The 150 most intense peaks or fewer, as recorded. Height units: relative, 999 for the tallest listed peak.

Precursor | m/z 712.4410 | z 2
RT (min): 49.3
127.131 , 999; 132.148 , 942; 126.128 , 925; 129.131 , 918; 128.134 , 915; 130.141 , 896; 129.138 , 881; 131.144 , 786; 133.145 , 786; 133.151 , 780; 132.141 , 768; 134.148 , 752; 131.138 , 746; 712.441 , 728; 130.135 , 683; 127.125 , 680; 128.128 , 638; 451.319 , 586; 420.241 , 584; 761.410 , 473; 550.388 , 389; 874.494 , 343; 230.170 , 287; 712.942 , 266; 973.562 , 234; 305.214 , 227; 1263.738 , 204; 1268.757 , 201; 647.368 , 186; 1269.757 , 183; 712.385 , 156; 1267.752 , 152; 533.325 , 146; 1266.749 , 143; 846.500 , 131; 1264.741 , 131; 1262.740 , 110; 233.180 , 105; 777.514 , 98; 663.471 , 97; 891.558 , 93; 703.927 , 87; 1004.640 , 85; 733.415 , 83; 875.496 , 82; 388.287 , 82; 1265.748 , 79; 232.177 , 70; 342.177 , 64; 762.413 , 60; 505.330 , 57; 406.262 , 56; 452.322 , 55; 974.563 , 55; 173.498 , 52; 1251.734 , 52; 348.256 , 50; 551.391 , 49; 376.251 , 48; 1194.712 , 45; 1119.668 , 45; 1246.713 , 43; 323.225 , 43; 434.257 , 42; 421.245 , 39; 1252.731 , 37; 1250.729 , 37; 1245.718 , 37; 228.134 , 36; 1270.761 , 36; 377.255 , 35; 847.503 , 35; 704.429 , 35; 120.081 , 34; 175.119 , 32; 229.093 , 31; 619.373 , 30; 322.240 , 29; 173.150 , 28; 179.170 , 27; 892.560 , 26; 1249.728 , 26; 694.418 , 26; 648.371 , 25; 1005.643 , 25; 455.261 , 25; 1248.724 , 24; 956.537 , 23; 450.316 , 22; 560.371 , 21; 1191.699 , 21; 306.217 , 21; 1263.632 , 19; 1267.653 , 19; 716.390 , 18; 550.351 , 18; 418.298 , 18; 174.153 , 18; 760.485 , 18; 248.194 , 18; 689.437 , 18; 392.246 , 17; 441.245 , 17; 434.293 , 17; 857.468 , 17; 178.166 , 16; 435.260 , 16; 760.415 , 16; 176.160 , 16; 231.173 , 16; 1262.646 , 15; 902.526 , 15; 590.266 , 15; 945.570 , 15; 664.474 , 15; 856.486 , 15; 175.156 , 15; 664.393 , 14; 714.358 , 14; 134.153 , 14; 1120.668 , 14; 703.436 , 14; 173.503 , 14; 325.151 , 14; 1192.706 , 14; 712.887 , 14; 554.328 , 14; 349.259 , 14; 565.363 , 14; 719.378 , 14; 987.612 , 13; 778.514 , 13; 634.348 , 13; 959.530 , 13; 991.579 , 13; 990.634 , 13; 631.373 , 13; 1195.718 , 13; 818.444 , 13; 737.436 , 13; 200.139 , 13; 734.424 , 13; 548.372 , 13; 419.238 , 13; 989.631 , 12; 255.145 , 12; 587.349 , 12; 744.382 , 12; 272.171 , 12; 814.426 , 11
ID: (+304.21)-DINNIVK(+304.21) (toss-up, 50%) / (+304.21)-DLNNIVK(+304.21) (toss-up, 50%)
The sequence fits with Ile and with Leu.
Precursor neutral mass: 1422.867 Da
Annotation (first sequence):
451.319 → y1
550.388 → y2
663.471 → y3
777.514 → y4
891.558 → y5
1004.640 → y6
420.241 → b1
533.325 → b2
647.368 → b3
761.410 → b4
874.494 → b5
973.562 → b6
434.293 → y1-17
760.485 → y4-17
987.612 → y6-17
744.382 → b4-17
856.486 → b5-18
857.468 → b5-17
956.537 → b6-17
392.246 → a1
505.330 → a2
619.373 → a3
733.415 → a4
846.500 → a5
945.570 → a6
703.436 → precursor-18^2
703.927 → precursor-17^2
712.441 → precursor^2
200.139 → IN-28 internal
228.134 → IN internal
229.093 → NN internal
342.177 → INN internal
441.245 → NNIV internal
455.261 → INNI internal
305.214 → whole tag
126.128 → reporter ion
127.125 → reporter ion
127.131 → reporter ion
128.128 → reporter ion
128.134 → reporter ion
129.131 → reporter ion
129.138 → reporter ion
130.135 → reporter ion
130.141 → reporter ion
131.138 → reporter ion
131.144 → reporter ion
132.141 → reporter ion
132.148 → reporter ion
133.145 → reporter ion
133.151 → reporter ion
134.148 → reporter ion
134.153 → reporter ion
306.217 → whole tag iso1
421.245 → b1 iso1
452.322 → y1 iso1
551.391 → y2 iso1
648.371 → b3 iso1
664.474 → y3 iso1
704.429 → precursor-17^2 iso1
712.942 → precursor^2 iso1
734.424 → a4 iso1
762.413 → b4 iso1
778.514 → y4 iso1
847.503 → a5 iso1
875.496 → b5 iso1
892.560 → y5 iso1
974.563 → b6 iso1
1005.643 → y6 iso1

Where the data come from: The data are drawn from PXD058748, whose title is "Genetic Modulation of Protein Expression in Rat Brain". Taxonomy: Rattus norvegicus. Digested with trypsin. Precursors were fragmented using HCD; instrument: Orbitrap Fusion.